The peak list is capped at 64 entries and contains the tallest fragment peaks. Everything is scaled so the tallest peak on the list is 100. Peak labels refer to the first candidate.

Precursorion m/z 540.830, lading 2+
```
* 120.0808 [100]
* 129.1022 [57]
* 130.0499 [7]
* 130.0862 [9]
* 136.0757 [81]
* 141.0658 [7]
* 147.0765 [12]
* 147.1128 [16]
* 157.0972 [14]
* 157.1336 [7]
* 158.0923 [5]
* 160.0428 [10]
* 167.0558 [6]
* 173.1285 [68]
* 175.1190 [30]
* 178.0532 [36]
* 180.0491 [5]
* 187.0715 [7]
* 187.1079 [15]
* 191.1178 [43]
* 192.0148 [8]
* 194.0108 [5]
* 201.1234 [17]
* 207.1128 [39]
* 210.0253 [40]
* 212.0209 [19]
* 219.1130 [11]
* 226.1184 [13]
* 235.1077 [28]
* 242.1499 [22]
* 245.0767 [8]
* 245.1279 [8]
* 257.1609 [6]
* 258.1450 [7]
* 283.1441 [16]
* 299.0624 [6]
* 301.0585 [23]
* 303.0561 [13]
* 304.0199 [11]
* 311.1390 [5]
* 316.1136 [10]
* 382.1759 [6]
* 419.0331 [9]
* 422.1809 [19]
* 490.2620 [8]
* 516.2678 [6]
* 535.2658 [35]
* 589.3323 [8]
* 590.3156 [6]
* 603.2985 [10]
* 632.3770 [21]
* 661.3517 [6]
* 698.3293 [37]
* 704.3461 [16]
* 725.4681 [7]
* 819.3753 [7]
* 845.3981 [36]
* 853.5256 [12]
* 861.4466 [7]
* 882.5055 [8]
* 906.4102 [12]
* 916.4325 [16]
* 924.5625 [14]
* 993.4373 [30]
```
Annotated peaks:
mz,ion
129.1022,a2
130.0499,y1-NH3
147.0765,y1
157.0972,b2
725.4681,y6
853.5256,y8
924.5625,y9
Match: GVAGALRPLVQ, doubtful
Observed mass: 1079.645 Da

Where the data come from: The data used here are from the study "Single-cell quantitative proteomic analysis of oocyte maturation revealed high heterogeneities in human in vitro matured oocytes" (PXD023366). The specimen is from Homo sapiens. Conditions of this sample: material: oocyte (single cell); time: germinal vesicle stage; treatment: none (immature). The proteins had been digested by trypsin. Note that the data were acquired on Q Exactive HF with HCD fragmentation.